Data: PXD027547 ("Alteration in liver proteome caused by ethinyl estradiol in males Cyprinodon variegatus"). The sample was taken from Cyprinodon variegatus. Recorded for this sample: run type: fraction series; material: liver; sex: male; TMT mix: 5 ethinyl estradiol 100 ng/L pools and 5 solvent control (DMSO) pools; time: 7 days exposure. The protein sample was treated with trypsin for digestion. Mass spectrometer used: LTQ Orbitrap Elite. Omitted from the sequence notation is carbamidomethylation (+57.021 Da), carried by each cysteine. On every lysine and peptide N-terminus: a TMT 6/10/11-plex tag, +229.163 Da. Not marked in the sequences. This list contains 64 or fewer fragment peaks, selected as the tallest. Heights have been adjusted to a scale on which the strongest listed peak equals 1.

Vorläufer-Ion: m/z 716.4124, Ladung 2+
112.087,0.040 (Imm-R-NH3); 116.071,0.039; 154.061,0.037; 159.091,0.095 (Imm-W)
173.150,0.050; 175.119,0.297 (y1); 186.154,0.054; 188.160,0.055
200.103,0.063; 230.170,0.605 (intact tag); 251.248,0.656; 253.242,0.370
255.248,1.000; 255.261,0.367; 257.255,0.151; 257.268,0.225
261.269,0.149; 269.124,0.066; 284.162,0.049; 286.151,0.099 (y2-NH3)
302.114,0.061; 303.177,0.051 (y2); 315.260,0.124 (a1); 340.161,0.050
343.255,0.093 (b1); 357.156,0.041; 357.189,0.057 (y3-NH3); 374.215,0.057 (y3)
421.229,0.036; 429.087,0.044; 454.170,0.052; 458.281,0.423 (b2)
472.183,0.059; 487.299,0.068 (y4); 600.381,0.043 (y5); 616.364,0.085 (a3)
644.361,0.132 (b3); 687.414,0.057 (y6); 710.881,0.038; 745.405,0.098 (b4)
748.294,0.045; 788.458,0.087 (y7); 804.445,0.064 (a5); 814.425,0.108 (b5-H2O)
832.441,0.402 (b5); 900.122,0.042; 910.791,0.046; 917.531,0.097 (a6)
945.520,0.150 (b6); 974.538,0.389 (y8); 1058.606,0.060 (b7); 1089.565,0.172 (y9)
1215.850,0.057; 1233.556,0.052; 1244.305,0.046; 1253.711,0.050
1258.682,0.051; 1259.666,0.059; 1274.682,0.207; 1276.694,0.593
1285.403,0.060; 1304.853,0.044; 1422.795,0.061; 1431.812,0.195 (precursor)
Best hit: LDWTSLLAQR
Reliability: 99%
Other contenders: none
Molecular formula: C62[13C]4H107N16[15N]O18; Theoretical neutral mass: 1430.8085 Da; Error: +1.3 ppm; Backbone bonds with an ion: 9 of 9; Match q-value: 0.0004; Protein match: Neutral cholesterol ester hydrolase 1 (A0A3Q2DBA8); Position in protein: 297-306; Protein's organism: Cyprinodon variegatus